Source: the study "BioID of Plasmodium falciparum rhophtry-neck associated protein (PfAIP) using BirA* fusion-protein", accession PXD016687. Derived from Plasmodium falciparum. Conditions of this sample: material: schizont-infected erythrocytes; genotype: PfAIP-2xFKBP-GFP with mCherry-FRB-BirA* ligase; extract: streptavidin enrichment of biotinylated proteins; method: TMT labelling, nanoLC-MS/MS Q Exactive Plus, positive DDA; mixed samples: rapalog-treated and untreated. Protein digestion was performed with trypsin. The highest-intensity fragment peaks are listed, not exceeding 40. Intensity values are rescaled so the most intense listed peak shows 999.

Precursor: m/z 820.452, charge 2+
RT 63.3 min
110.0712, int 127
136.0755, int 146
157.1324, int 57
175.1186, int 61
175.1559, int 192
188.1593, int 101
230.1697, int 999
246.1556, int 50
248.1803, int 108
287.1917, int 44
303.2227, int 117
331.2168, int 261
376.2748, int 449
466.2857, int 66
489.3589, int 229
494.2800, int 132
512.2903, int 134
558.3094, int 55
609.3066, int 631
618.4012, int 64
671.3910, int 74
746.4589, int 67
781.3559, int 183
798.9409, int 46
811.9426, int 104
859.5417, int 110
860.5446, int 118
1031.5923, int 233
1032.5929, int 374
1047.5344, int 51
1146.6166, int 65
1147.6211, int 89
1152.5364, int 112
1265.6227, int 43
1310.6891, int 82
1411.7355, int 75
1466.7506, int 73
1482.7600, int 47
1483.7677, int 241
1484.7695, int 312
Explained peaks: {"y_1": 376.2748, "y_2": 489.3589, "y_3": 618.4012, "y_4": 746.4589, "y_5": 859.5417, "y_7": 1031.5923, "y_8": 1146.6166, "b_1": 331.2168, "b_2": 494.2800, "b_3": 609.3066, "b_5": 781.3559, "a_1": 303.2227, "a_2": 466.2857, "precursor-NH3^2+": 811.9426, "Imm-Y": 136.0755, "intact tag": 230.1697, "y_5 isotope": 860.5446, "y_8 isotope": 1147.6211}
Candidate: [+229.1629]-TYN[+0.9840]GDIQELK[+229.1629] (very high)
PTMs: a TMT 6/10/11-plex tag on the N-terminus, deamidation on N3 and a TMT 6/10/11-plex tag on K10 | Theoretical neutral mass: 1638.8870 Da | Matched intensity: 62% | Bonds covered: 8 of 9 | Protein: t-SNARE coiled-coil homology domain-containing protein (PF3D7_1427300, Q8ILJ1) | Residues: 1365-1374 | Organism: Plasmodium falciparum | Order not shown by the fragments: G4-D5